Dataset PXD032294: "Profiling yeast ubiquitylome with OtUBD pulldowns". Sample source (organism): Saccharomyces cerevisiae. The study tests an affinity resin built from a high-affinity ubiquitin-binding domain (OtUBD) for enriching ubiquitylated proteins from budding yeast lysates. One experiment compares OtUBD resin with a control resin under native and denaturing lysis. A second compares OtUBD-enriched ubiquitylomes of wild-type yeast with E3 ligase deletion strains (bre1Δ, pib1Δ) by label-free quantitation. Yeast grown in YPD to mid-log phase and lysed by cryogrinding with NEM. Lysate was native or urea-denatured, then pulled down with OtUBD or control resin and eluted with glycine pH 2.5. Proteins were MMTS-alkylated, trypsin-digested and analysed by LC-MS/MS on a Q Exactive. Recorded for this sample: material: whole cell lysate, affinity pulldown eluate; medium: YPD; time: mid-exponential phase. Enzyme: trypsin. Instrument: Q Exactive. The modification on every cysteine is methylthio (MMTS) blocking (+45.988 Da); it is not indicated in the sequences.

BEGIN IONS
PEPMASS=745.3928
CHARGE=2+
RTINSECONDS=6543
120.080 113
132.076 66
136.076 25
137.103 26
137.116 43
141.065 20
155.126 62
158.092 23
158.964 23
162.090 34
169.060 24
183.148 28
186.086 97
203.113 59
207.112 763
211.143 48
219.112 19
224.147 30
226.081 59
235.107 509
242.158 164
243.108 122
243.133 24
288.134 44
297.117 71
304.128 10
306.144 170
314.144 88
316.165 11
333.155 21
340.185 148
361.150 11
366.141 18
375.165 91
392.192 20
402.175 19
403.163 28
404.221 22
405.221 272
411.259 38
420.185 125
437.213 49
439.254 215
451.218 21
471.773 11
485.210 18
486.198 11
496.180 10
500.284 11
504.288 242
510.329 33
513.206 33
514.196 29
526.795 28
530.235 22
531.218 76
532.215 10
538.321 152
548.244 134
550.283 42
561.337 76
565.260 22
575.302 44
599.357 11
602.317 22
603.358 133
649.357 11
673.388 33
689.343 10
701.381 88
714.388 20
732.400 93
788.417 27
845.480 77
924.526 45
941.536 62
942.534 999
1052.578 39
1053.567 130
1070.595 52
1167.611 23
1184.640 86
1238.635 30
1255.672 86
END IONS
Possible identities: no confident match